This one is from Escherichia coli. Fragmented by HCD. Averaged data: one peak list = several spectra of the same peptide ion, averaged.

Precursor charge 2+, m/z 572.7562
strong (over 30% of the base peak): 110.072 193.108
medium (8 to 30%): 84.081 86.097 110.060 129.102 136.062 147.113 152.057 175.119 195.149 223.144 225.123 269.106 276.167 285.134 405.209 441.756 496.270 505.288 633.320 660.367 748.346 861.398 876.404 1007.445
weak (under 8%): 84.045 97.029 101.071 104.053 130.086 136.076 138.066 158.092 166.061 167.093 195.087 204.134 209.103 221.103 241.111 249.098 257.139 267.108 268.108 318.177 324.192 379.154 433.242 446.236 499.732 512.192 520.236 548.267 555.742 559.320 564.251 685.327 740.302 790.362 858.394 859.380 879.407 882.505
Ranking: {"HMQDIDETR": "high, 99%"}
Modified residues: none
Chemical formula: C45H73N15O18S
Monoisotopic mass: 1143.4979 Da
Share of listed intensity explained: 45%
Bonds covered: 8 of 8
Organism: Escherichia coli
Annotated peaks: 110.072 is imm(H); 269.106 is b(2); 175.119 is y(1); 1007.445 is y(8); 876.404 is y(7); 86.097 is imm(L/I); 276.167 is y(2); 633.320 is y(5); 405.209 is y(3); 748.346 is y(6); 859.380 is y(7)-NH3; 241.111 is a(2); 379.154 is b(3)-H2O; 858.394 is y(7)-H2O; 158.092 is y(1)-NH3; 512.192 is b(4); 104.053 is imm(M); 84.045 is imm(E-H2O); 520.236 is y(4); 740.302 is b(6); 101.071 is imm(Q)